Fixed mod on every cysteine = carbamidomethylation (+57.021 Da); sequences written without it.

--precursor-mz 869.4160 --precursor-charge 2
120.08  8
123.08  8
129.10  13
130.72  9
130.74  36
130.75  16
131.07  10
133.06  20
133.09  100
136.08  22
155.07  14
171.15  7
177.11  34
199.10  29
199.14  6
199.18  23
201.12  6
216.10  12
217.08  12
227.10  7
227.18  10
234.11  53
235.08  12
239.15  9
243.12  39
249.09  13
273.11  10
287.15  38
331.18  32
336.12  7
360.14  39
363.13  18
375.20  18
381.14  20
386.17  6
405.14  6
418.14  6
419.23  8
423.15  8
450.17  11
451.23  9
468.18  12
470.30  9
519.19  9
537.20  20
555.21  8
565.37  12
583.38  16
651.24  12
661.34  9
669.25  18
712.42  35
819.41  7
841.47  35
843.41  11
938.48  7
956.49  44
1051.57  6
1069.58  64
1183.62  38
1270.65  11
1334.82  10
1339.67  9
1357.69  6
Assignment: IIDKLEEDINSSM(+15.99)TN - secure, 99%
Share of listed intensity explained: 50% | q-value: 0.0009 | Organism: Homo sapiens | Observed mass: 1736.817 Da | Residues whose order the peaks leave open: D3-K4
Peaks accounted for: 133.06: y(1)+, 199.18: a(2)+, 216.10: y(2)-H2O+, 217.08: y(2)-NH3+, 227.18: b(2)+, 234.11: y(2)+, 235.08: int SM(+15.99), 249.09: int M(+15.99)T, 336.12: int SM(+15.99)T, 363.13: y(3)-H2O+, 381.14: y(3)+, 423.15: int SSM(+15.99)T, 450.17: y(4)-H2O+, 468.18: y(4)+, 470.30: b(4)+, 537.20: y(5)-H2O+, 555.21: y(5)+, 565.37: b(5)-H2O+, 583.38: b(5)+, 651.24: y(6)-H2O+, 669.25: y(6)+, 712.42: b(6)+, 841.47: b(7)+, 938.48: b(8)-H2O+, 956.49: b(8)+, 1051.57: b(9)-H2O+, 1069.58: b(9)+, 1183.62: b(10)+, 1270.65: b(11)+, 1339.67: b(12)-H2O+, 1357.69: b(12)+

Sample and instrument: The analysed material came from Homo sapiens. Cell pellets lysed in detergent buffer, MHC-I complexes immunoprecipitated with W6/32 beads, acid-eluted, peptides desalted on C18 stage tips; nanoLC C18 (56 or 106 min gradient) on Q Exactive HF, positive mode, top-20 DDA. Enzyme field: none; sample not digested. The measurements were made on Q Exactive HF.